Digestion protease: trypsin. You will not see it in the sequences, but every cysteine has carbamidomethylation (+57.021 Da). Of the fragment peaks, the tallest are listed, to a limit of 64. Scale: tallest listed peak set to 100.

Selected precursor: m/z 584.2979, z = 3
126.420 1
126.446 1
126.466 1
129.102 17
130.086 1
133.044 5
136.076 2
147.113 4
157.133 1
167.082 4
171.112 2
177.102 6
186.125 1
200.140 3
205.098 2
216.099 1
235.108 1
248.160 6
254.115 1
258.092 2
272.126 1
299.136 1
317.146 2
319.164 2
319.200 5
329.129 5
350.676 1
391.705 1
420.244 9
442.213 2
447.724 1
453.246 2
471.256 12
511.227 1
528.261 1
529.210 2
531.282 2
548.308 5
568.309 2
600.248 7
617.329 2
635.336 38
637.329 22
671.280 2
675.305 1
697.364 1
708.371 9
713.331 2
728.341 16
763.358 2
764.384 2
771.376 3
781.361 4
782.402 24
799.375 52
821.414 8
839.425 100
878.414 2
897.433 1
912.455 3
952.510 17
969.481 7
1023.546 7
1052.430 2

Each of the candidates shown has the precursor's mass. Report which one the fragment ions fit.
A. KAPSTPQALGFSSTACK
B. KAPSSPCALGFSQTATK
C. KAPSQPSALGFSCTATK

KAPSSPCALGFSQTATK, option B.

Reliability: 99%
Fragment annotation:
129.10 y1-H2O
130.09 y1-NH3
133.04 Imm-C(cam)
147.11 y1
171.11 internal LG
177.10 internal GF-CO
200.14 b2
205.10 internal GF
216.10 internal SQ
235.11 internal FS
248.16 y2
254.12 internal PSS-H2O
258.09 internal PC
272.13 internal PSS
299.14 internal SQT-H2O
317.15 internal SQT
319.20 y3
329.13 internal PCA
391.71 y7^2
420.24 y4
442.21 internal PCAL
447.72 b9-H2O^2
453.25 b5-H2O
471.26 b5
529.21 internal PSSPC
531.28 y5-NH3
548.31 y5
568.31 b6
600.25 internal PSSPCA
617.33 y6-H2O
635.34 y6
728.34 b7
771.38 a8
781.36 b8-H2O
782.40 y7
799.38 b8
821.41 y8-H2O
839.43 y8
912.46 b9
952.51 y9
969.48 b10
1023.55 y10